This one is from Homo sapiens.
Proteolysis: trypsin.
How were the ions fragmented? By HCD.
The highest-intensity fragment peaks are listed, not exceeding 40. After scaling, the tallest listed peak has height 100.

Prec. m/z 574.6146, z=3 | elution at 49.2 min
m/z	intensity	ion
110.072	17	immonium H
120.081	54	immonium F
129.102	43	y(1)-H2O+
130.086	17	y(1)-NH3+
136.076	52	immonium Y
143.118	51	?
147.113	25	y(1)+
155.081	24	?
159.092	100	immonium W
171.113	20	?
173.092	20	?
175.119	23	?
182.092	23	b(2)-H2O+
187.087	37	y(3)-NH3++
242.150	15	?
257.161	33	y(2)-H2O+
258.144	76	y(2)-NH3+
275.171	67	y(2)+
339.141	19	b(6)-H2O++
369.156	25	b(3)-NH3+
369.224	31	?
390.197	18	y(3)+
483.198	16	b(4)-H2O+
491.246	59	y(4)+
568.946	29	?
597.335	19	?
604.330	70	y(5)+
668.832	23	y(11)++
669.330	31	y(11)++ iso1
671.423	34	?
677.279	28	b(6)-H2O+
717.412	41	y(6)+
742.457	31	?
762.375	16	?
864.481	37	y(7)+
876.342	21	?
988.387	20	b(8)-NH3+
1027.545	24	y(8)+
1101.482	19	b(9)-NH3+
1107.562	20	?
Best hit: QAWN[+0.9840]GHYFILTDQK, probability 99%
Mods: deamidation on N4 | Monoisotopic mass: 1720.8209 Da | Explained intensity: 73% | Bonds covered: 9 of 13 | From protein: FAD-dependent oxidoreductase domain-containing protein 2 (FOXRED2, Q8IWF2) | Residues: 156-169 | Organism: Homo sapiens | Precursor neutral mass: 1720.822 Da | Order not shown by the fragments: Q1-W3, N4-H6